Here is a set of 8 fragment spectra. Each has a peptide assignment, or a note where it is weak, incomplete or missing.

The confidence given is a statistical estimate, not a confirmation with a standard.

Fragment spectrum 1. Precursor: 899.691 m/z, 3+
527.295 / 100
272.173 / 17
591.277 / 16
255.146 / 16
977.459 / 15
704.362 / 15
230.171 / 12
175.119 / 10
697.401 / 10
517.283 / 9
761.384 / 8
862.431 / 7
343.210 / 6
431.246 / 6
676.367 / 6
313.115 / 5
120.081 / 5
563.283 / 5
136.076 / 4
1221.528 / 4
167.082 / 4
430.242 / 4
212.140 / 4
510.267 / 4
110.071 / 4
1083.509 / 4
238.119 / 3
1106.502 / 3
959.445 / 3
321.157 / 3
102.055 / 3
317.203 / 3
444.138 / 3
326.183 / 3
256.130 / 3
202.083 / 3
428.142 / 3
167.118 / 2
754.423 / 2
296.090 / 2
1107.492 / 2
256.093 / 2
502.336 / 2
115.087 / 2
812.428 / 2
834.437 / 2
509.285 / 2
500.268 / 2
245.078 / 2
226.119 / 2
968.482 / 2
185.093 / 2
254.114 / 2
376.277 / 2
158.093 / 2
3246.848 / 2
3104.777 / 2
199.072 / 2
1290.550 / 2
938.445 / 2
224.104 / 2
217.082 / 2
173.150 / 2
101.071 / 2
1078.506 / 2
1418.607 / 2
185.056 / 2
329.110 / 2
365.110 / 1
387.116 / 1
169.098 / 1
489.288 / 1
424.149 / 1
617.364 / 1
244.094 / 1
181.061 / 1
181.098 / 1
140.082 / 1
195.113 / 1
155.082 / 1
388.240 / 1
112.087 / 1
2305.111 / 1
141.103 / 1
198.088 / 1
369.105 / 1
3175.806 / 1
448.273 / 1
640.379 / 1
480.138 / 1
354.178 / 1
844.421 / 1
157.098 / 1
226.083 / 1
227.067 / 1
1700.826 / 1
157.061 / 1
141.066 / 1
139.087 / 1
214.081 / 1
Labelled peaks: 527.30 y5, 272.17 y2, 591.28 b3, 255.15 y2-NH3, 977.46 b7, 704.36 b4, 230.17 tag ion, 175.12 y1, 697.40 y7, 761.38 b5, 862.43 b6, 343.21 y3, 431.25 b2, 676.37 a4, 563.28 a3, 1221.53 b9, 167.08 PS-H2O internal, 430.24 y4, 510.27 y5-NH3, 1083.51 y11-H3PO4, 238.12 PSA-H2O internal, 1106.50 b8, 959.45 b7-H2O, 102.06 immonium E, 317.20 b1, 326.18 y3-NH3, 256.13 PSA internal, 812.43 y8, 834.44 a6, 509.29 y5-H2O, 245.08 DE internal, 968.48 y10-H3PO4, 185.09 PS internal, 158.09 y1-NH3, 199.07 TD-H2O internal, 1290.55 b10-H3PO4, 217.08 TD internal, 101.07 immonium Q, 1078.51 a8, 1418.61 b11-H3PO4, 169.10 AP internal, 244.09 QD internal, 112.09 immonium R-NH3, 141.10 AP-CO internal, 640.38 y6, 844.42 b6-H2O, 157.10 PS-CO internal, 227.07 DE-H2O internal
Ranked matches:
1. (+229.16)-SNC(+57.02)LGTDEDS(+79.97)QDS(+79.97)SDGIPSAPR, probability 55%
2. (+229.16)-SNC(+57.02)LGTDEDS(+79.97)QDSS(+79.97)DGIPSAPR, probability 40%
The fragments leave the site open.
From protein: Histone acetyltransferase KAT5 (KAT5, Q92993)

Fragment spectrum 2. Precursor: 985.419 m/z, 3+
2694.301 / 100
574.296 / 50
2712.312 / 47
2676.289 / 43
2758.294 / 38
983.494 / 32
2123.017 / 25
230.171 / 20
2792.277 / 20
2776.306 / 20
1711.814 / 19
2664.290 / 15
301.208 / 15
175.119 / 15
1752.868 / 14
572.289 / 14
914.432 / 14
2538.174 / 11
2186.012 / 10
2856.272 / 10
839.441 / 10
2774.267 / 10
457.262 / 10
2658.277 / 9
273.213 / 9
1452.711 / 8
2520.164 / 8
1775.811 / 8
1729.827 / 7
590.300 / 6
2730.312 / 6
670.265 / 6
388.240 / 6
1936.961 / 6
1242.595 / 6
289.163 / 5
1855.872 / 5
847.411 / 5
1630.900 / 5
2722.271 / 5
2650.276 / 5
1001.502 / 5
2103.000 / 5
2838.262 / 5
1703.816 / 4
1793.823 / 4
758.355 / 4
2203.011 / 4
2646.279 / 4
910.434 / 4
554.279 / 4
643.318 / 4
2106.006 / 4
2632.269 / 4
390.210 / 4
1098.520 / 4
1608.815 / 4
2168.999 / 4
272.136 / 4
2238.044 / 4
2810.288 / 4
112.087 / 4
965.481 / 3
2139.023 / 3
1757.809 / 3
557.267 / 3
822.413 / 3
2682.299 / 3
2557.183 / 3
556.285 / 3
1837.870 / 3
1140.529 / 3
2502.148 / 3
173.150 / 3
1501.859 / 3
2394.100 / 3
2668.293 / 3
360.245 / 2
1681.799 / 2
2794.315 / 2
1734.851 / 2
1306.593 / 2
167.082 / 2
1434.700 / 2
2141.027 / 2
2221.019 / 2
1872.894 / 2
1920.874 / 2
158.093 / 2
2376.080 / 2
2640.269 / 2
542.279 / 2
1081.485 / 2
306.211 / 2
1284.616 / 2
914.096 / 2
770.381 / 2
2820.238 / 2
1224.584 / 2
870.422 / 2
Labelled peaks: 574.30 y5, 983.49 y10-H3PO4, 230.17 tag ion, 301.21 b1, 175.12 y1, 572.29 b4-H3PO4, 839.44 y8-H3PO4, 457.26 b3-H3PO4, 273.21 a1, 1452.71 y15-H3PO4, 1775.81 b16-H3PO4, 670.27 b4, 388.24 b2, 289.16 y2, 1793.82 y17, 758.36 b6-H3PO4, 643.32 y6-H3PO4, 390.21 y3, 1098.52 y11-H3PO4, 1608.82 y16-H3PO4, 272.14 y2-NH3, 112.09 immonium R-NH3, 557.27 y5-NH3, 556.29 y5-H2O, 360.25 a2, 1306.59 b11-H3PO4, 158.09 y1-NH3, 1284.62 y13-H3PO4
Ranked matches:
1. (+229.16)-ASS(+79.97)DGEGTM(+15.99)SRPASVDGSPVS(+79.97)PSTNR, probability 90%
Modified residues: a TMT 6/10/11-plex tag on the N-terminus, phosphorylation on S3, oxidation on M9 and phosphorylation on S21 | Chemical formula: C108[13C]4H187N34[15N]O52P2S | From protein: Insulin receptor substrate 1 (IRS1, P35568)

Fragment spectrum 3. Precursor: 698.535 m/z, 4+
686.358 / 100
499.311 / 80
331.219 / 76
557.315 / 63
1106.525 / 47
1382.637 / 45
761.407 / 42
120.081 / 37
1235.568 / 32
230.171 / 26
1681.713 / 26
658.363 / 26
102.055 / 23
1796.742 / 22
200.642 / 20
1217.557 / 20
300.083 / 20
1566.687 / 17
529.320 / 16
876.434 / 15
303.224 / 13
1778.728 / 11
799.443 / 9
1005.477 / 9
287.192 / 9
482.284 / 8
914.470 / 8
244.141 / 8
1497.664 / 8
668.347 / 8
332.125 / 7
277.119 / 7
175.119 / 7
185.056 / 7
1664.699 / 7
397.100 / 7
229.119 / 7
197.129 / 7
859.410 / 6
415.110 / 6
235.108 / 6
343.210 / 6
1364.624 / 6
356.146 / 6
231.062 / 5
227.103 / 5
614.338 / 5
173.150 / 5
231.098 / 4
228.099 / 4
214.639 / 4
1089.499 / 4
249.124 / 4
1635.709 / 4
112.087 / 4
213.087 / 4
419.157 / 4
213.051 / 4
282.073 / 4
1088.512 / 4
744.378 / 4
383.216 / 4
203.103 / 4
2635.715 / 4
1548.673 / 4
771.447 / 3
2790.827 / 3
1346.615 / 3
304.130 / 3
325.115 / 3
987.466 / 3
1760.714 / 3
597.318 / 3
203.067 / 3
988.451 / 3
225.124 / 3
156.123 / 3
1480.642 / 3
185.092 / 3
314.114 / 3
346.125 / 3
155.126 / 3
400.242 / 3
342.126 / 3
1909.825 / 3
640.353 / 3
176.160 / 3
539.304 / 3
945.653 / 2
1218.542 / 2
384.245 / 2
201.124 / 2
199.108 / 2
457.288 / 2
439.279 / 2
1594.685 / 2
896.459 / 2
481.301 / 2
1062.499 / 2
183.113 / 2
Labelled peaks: 686.36 b4, 499.31 y4-H3PO4, 331.22 b1, 557.32 b3, 1106.53 y9-H3PO4, 1382.64 y11-H3PO4, 761.41 y6-H3PO4, 120.08 immonium F, 1235.57 y10-H3PO4, 230.17 tag ion, 658.36 a4, 102.06 immonium E, 529.32 a3, 876.43 y7-H3PO4, 303.22 a1, 799.44 b5, 1005.48 y8-H3PO4, 914.47 b6, 244.14 y2-H3PO4, 1497.66 y12-H3PO4, 668.35 b4-H2O, 277.12 FE internal, 175.12 y1, 229.12 LD internal, 356.15 PEE internal, 231.06 DD internal, 227.10 PE internal, 614.34 y5-H3PO4, 231.10 ET internal, 249.12 FE-CO internal, 112.09 immonium R-NH3, 213.09 ET-H2O internal, 203.10 ET-CO internal, 771.45 a5, 203.07 DD-CO internal, 346.13 TED internal, 400.24 y3-H3PO4, 539.30 b3-H2O, 201.12 LD-CO internal, 199.11 PE-CO internal, 896.46 b6-H2O
Ranked matches:
1. (+229.16)-TPEELDDS(+79.97)DFETEDFDVRS(+79.97)R, probability 99%
Modified residues: a TMT 6/10/11-plex tag on the N-terminus, phosphorylation on S8 and phosphorylation on S19 | Chemical formula: C108[13C]4H170N27[15N]O51P2 | From protein: Catenin alpha-1 (CTNNA1, P35221)

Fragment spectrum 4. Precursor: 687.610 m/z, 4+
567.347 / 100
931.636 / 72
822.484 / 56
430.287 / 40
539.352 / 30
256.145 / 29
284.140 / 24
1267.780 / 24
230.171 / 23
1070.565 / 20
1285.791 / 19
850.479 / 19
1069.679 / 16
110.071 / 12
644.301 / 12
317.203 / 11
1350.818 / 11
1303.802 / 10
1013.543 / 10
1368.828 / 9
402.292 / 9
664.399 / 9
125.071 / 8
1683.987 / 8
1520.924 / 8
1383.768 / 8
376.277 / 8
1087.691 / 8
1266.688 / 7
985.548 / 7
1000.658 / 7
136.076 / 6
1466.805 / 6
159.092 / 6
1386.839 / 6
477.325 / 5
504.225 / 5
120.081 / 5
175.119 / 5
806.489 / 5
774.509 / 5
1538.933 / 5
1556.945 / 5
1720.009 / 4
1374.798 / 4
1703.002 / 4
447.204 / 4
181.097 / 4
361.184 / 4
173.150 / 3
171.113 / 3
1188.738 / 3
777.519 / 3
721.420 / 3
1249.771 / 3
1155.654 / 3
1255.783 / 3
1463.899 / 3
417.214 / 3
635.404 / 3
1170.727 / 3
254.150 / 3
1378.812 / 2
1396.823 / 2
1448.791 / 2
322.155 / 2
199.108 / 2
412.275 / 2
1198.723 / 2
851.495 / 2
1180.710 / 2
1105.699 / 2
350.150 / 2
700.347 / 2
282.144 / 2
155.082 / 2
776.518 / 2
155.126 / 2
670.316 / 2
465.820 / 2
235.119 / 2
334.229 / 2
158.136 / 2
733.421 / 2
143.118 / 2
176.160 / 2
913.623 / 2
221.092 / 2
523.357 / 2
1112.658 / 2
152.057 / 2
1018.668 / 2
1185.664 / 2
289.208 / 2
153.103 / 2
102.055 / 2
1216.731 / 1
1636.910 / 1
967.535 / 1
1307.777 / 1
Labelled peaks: 567.35 b3, 931.64 y4, 822.48 a5, 430.29 b2, 539.35 a3, 256.15 PW-CO internal, 284.14 PW internal, 230.17 tag ion, 1070.57 b7, 1285.79 y8-H3PO4, 850.48 b5, 110.07 immonium H, 317.20 b1, 1013.54 b6, 402.29 a2, 664.40 b4, 1383.77 y8, 376.28 y1, 1087.69 y6-H3PO4, 1266.69 b9-H3PO4, 985.55 a6, 1000.66 y5-H3PO4, 136.08 immonium Y, 1466.81 y9-H3PO4, 159.09 immonium W, 477.33 y2, 504.23 PWYG internal, 447.20 PWY internal, 181.10 PT-H2O internal, 171.11 GI internal, 1188.74 y7-H3PO4, 322.16 WY-CO internal, 199.11 PT internal, 412.28 b2-H2O, 350.15 WY internal, 235.12 HP internal, 143.12 GI-CO internal, 913.62 y4-H2O, 221.09 YG internal, 1185.66 y6, 289.21 a1, 1636.91 y11-H3PO4
Ranked matches:
1. (+229.16)-SLHPWYGIT(+79.97)PTSS(+79.97)PK(+229.16)TK(+229.16), probability 55%
2. (+229.16)-SLHPWYGIT(+79.97)PTS(+79.97)SPK(+229.16)TK(+229.16), probability 30%
3. (+229.16)-SLHPWYGIT(+79.97)PT(+79.97)SSPK(+229.16)TK(+229.16), probability 10%
The fragments leave the site open.
From protein: MICAL-like protein 1 (MICALL1, Q8N3F8)

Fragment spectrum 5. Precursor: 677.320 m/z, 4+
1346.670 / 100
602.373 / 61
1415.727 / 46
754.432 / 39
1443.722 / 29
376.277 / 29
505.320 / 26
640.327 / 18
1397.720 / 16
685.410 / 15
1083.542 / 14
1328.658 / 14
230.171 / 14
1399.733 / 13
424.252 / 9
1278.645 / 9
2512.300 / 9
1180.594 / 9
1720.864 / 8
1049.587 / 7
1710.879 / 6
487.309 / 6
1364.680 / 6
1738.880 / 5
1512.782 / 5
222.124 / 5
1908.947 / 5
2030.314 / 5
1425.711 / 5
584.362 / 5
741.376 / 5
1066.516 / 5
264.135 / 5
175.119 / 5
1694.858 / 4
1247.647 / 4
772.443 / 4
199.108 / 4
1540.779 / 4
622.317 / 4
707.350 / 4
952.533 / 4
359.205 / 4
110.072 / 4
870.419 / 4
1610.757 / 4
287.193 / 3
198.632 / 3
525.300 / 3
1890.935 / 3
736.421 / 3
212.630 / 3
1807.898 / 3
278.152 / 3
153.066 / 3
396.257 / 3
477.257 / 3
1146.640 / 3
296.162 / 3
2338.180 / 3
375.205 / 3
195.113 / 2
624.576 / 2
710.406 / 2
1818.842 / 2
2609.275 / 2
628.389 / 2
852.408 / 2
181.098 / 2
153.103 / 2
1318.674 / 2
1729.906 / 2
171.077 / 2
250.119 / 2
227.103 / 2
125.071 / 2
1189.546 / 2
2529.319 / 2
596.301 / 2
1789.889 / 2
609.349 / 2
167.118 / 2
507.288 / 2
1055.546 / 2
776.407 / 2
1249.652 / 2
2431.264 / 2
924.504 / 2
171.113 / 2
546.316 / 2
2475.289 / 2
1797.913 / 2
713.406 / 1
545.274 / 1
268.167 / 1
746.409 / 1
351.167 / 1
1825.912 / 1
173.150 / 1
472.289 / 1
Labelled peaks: 1346.67 b11-H3PO4, 602.37 y3, 1443.72 b12-H3PO4, 376.28 y1, 505.32 y2, 640.33 b4, 685.41 y4-H3PO4, 1083.54 b8, 230.17 tag ion, 424.25 b2, 1180.59 b9, 487.31 y2-H2O, 1738.88 b15-H3PO4, 584.36 y3-H2O, 741.38 b5, 1066.52 b8-NH3, 772.44 y5-H3PO4, 199.11 PT internal, 1540.78 b13-H3PO4, 622.32 b4-H2O, 110.07 immonium H, 870.42 b6, 287.19 b1, 525.30 b3, 212.63 b2(2+), 278.15 PPT-H2O internal, 396.26 a2, 296.16 PPT internal, 195.11 PP internal, 1818.84 b15-H2O, 852.41 b6-H2O, 181.10 PT-H2O internal, 227.10 PE internal, 167.12 PP-CO internal, 507.29 b3-H2O, 1055.55 a8, 171.11 PT-CO internal, 1825.91 b16-H3PO4
Ranked matches:
1. (+229.16)-GHTDTEGRPPS(+79.97)PPPTST(+79.97)PEK(+229.16), probability 65%
2. (+229.16)-GHTDTEGRPPSPPPT(+79.97)ST(+79.97)PEK(+229.16), probability 15%
3. (+229.16)-GHTDTEGRPPSPPPTS(+79.97)T(+79.97)PEK(+229.16), probability 10%
The fragments leave the site open.
From protein: Heat shock factor protein 1 (HSF1, Q00613)

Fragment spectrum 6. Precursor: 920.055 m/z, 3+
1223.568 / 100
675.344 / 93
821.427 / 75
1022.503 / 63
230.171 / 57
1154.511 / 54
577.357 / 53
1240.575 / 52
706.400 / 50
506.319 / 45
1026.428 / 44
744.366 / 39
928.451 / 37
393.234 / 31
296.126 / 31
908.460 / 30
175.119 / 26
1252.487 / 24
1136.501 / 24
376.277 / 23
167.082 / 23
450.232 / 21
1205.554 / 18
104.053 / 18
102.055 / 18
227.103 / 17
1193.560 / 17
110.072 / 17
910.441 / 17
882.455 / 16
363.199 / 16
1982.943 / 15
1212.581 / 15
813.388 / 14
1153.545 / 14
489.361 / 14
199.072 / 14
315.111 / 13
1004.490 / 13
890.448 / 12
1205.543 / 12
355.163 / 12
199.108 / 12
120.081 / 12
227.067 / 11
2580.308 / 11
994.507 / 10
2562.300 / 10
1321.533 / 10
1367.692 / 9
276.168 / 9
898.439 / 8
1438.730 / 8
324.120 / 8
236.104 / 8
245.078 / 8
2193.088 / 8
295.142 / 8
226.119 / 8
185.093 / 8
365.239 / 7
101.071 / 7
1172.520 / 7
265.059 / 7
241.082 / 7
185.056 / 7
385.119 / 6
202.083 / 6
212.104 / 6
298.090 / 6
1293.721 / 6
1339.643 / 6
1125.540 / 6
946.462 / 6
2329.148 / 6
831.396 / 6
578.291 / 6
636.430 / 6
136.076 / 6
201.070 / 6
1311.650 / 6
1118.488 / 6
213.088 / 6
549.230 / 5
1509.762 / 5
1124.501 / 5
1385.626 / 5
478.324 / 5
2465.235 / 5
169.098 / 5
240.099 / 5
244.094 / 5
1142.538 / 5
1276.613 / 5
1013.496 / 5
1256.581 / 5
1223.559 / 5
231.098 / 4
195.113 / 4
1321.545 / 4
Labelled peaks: 675.34 y6, 821.43 b5, 1022.50 b7, 230.17 tag ion, 577.36 b3, 1240.58 b9, 706.40 b4, 506.32 b2, 1026.43 y9, 744.37 y7-H3PO4, 928.45 y9-H3PO4, 393.23 b1, 908.46 b6, 175.12 y1, 167.08 PS-H2O internal, 450.23 y4, 104.05 immonium M, 102.06 immonium E, 227.10 EP internal, 363.20 y3, 1212.58 a9, 1153.55 b8, 1004.49 b7-H2O, 890.45 b6-H2O, 199.11 EP-CO internal, 227.07 ED-H2O internal, 994.51 a7, 276.17 y2, 245.08 ED internal, 226.12 PQ internal, 185.09 PS internal, 365.24 a1, 101.07 immonium Q, 265.06 PS(+79.97) internal, 202.08 SN internal, 1339.64 b10, 831.40 y8-H3PO4, 578.29 y5, 136.08 immonium Y, 1311.65 a10, 478.32 a2, 1223.56 b9-NH3, 1321.55 y12-H3PO4
Ranked matches:
1. (+229.16)-YLAEDSNMSVPS(+79.97)EPSS(+79.97)PQSSTR, probability 95%
Modified residues: a TMT 6/10/11-plex tag on the N-terminus, phosphorylation on S12 and phosphorylation on S16 | Chemical formula: C105[13C]4H175N28[15N]O48P2S | From protein: Serine/threonine-protein kinase PRP4 homolog (PRP4K, Q13523)

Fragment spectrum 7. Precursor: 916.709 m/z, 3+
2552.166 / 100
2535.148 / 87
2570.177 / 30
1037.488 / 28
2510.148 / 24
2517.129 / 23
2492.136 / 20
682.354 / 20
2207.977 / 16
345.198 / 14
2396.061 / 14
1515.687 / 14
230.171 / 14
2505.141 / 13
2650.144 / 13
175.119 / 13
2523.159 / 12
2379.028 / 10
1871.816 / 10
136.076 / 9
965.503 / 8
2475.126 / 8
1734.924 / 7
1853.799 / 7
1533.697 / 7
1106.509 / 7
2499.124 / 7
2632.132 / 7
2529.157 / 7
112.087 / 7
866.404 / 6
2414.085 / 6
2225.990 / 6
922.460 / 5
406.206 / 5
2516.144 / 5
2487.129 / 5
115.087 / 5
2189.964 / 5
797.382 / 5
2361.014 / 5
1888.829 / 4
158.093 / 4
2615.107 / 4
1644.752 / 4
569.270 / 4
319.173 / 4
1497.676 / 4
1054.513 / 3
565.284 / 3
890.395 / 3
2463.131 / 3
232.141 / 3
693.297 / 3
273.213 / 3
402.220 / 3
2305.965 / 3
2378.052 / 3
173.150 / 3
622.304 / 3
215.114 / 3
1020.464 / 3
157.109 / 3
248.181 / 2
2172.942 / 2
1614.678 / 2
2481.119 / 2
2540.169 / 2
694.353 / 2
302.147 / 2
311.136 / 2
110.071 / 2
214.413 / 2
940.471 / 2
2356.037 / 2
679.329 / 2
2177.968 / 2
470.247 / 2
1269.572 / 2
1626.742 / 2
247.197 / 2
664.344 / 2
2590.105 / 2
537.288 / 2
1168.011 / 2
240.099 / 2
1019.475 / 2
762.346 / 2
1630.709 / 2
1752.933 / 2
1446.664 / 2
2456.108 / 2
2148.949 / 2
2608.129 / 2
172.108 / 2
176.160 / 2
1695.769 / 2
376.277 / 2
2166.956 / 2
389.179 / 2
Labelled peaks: 1037.49 b8, 682.35 y6, 345.20 b1, 230.17 tag ion, 175.12 y1, 136.08 immonium Y, 1106.51 b9-H3PO4, 112.09 immonium R-NH3, 866.40 y8-H3PO4, 922.46 b7, 406.21 y4, 797.38 y7, 158.09 y1-NH3, 569.27 y5, 319.17 y3, 565.28 b3, 232.14 y2, 402.22 b2, 2305.97 y21-H3PO4, 622.30 b4, 215.11 y2-NH3, 1020.46 b8-NH3, 157.11 y1-H2O, 302.15 y3-NH3, 679.33 b5, 1269.57 b10-H3PO4, 664.34 y6-H2O, 537.29 a3, 1019.48 b8-H2O, 1446.66 y13-H3PO4, 389.18 y4-NH3
Ranked matches:
1. (+229.16)-DGYGGSRDS(+79.97)YSSSRS(+79.97)DLYSSGR, probability 60%
2. (+229.16)-DGYGGSRDS(+79.97)YSSS(+79.97)RSDLYSSGR, probability 10%
3. (+229.16)-DGYGGSRDS(+79.97)YS(+79.97)SSRSDLYSSGR, probability 10%
4. (+229.16)-DGYGGSRDS(+79.97)YSS(+79.97)SRSDLYSSGR, probability 5%
The fragments leave the site open.
From protein: RNA-binding motif protein, X chromosome (RBMX, P38159)

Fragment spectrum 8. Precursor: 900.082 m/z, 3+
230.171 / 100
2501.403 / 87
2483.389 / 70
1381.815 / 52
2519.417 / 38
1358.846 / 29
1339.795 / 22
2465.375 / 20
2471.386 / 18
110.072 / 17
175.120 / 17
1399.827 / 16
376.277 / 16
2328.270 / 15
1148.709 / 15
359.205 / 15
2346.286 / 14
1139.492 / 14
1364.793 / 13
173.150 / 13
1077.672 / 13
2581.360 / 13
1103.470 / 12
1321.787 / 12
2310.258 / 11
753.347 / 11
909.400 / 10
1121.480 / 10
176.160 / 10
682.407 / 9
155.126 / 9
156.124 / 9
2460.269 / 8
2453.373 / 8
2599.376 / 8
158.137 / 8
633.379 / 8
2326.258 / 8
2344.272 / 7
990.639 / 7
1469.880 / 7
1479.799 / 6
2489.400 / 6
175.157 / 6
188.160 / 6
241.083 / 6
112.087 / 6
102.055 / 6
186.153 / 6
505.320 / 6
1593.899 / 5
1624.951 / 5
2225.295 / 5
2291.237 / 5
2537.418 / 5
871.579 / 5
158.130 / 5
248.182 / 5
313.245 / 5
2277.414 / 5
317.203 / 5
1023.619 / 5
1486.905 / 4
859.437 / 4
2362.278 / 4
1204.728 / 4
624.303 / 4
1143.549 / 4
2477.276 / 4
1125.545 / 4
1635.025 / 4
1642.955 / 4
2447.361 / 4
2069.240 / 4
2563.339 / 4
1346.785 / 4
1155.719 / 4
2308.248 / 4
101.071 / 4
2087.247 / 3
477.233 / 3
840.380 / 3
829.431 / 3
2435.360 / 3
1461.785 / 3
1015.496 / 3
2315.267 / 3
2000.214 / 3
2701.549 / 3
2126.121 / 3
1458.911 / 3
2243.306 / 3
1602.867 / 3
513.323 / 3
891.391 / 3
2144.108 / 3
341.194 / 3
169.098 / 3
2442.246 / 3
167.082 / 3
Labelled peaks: 230.17 tag ion, 1381.82 y10-H3PO4, 175.12 y1, 359.21 y3, 753.35 b4, 909.40 b6-H3PO4, 1121.48 b8-H3PO4, 1479.80 y10, 112.09 immonium R-NH3, 102.06 immonium E, 1593.90 y12-H3PO4, 317.20 b1, 624.30 b3, 1155.72 y8-H3PO4, 477.23 b2, 840.38 b5, 1461.79 y10-H2O, 341.19 y3-H2O
Ranked matches:
1. (+229.16)-SC(+57.02)FESS(+79.97)PDPELK(+229.16)SRT(+79.97)PSR, probability 70%
2. (+229.16)-SC(+57.02)FESS(+79.97)PDPELK(+229.16)S(+79.97)RTPSR, probability 15%
The fragments leave the site open.
From protein: Serine/arginine repetitive matrix protein 2 (SRRM2, Q9UQ35)

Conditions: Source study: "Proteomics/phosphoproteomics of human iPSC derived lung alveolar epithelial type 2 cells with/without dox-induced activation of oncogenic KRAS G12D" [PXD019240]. Sample source (organism): Homo sapiens. Digestion was done with trypsin. MS/MS acquired on Q Exactive HF-X. The software merged each recognised isotope cluster into one peak at charge 1.